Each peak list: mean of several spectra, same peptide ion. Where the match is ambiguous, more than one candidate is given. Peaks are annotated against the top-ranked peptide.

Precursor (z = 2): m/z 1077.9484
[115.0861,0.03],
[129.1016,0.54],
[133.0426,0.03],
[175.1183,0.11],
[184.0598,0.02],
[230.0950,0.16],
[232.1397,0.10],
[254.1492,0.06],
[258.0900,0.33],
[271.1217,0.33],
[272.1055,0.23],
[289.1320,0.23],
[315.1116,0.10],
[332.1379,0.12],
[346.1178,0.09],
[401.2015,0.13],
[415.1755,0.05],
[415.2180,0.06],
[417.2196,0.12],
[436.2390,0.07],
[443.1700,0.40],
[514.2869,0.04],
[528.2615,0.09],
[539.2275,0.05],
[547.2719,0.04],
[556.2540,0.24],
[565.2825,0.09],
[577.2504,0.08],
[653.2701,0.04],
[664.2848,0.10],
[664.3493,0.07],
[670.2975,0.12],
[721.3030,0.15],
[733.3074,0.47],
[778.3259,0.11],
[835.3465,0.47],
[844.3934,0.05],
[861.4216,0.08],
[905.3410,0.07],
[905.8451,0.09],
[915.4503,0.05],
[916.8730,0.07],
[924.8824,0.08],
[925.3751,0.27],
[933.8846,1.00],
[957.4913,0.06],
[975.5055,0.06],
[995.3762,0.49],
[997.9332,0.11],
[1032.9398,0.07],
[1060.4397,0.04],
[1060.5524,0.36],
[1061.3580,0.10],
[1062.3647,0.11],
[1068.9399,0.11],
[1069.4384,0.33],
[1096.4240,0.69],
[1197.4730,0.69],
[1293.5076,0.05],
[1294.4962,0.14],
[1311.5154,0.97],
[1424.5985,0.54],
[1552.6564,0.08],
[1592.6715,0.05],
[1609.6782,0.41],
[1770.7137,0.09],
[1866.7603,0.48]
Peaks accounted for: 175.12 is y1 +R; 232.14 is y2 +G; 417.22 is y4 +GQ; 577.25 is y5 +C(cam); 664.28 is y6 +S; 721.30 is y7 +G; 778.33 is y8 +G; 835.35 is y9 +G; 995.38 is y10 +C(cam); 1096.42 is y11 +T; 1197.47 is y12 +T; 1311.52 is y13 +N; 1424.60 is y14 +L; 1552.66 is y15 +Q; 1609.68 is y16 +G; 1866.76 is y18 +PC(cam); 933.88 is y18^2+; 997.93 is y19^2+ +K; 289.13 is b2 +C(cam)K; 1293.51 is y13-H2O; 1294.50 is y13-NH3; 924.88 is y18-H2O^2+; 925.38 is y18-NH3^2+; 271.12 is b2-H2O; 272.11 is b2-NH3; 133.04 is a1; 1068.94 is precursor-H2O^2+; 1069.44 is precursor-NH3^2+; 230.10 is int PC(cam)-CO; 258.09 is int PC(cam); 315.11 is int PC(cam)G; 346.12 is int C(cam)GQ; 443.17 is int PC(cam)GQ; 556.25 is int PC(cam)GQL; 670.30 is int PC(cam)GQLN
Ranked matches: {"C(cam)KPC(cam)GQLNTTC(cam)GGGSC(cam)GQGR": 0.99}
Elemental formula: C80H135N31O31S4
Calculated mass: 2153.8823 Da
Cleavages seen: 17 of 19
Residues whose order the peaks leave open: P3-C4, G17-Q18

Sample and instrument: Sampled organism(s): Homo sapiens. Fragmentation method: HCD.